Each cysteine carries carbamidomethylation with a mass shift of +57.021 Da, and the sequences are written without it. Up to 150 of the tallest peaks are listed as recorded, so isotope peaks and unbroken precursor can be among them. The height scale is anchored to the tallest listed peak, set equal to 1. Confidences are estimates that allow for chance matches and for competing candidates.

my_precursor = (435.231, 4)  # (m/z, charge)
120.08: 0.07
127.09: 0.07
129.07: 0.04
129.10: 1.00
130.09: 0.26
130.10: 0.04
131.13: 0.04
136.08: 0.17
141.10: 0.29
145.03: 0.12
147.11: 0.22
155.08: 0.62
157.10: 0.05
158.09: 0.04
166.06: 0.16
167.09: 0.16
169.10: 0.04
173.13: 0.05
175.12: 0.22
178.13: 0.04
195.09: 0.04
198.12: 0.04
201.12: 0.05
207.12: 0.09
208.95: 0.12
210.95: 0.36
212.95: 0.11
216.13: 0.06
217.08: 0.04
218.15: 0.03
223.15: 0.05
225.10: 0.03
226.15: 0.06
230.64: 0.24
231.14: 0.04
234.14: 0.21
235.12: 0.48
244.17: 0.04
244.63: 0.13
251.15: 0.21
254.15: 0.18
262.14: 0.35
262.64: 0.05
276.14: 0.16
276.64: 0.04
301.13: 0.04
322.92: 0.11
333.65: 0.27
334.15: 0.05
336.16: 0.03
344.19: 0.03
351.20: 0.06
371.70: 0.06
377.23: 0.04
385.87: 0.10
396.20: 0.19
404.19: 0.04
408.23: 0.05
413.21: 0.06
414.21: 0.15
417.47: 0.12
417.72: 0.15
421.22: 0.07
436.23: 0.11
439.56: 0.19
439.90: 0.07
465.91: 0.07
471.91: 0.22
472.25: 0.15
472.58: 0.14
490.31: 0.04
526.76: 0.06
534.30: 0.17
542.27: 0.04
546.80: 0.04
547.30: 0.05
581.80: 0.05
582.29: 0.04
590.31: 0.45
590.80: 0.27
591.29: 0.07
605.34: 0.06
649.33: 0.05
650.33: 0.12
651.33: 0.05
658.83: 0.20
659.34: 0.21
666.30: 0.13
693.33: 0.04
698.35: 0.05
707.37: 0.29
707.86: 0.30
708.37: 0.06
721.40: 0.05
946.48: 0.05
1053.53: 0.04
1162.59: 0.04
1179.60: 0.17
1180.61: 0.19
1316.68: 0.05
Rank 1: APGVPHSNTRPYVQSK
Conf.: confident
Chemical formula: C76H120N24O23
Share of listed intensity explained: 48%
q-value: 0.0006
Protein match: Large ribosomal subunit protein eL18 (RpL18, Q1HR62)
Residues: 156-171
Organism: Aedes aegypti
Measured neutral mass: 1736.895 Da
Residues the ladder does not order: G3-V4, N8-Q14
Ions assigned: 147.11: y1, 234.14: y2, 546.80: y9^2+, 1179.60: y10, 590.31: y10^2+, 1316.68: y11, 658.83: y11^2+, 439.56: y11^3+, 707.37: y12^2+, 471.91: y12^3+, 417.47: y15^4+, 169.10: b2, 129.10: y1-H2O, 130.09: y1-NH3, 216.13: y2-H2O, 344.19: y3-H2O, 1162.59: y10-NH3, 581.80: y10-NH3^2+, 650.33: y11-NH3^2+, 698.35: y12-H2O^2+, 141.10: a2, 198.12: a3, 254.15: int. PGV, 351.20: int. PGVP, 421.22: int. VPHS, 136.08: immonium Y, 130.10: y1-H2O isotope, 417.72: y15^4+ isotope, 439.90: y11^3+ isotope, 472.25: y12^3+ isotope, 472.58: y12^3+ 2nd isotope, 547.30: y9^2+ isotope, 590.80: y10^2+ isotope, 659.34: y11^2+ isotope, 707.86: y12^2+ isotope, 708.37: y12^2+ 2nd isotope, 1180.61: y10 isotope

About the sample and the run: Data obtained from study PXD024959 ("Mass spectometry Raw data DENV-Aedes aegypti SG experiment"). Species listed for the study: Aedes aegypti and Dengue virus. The digest was prepared with trypsin.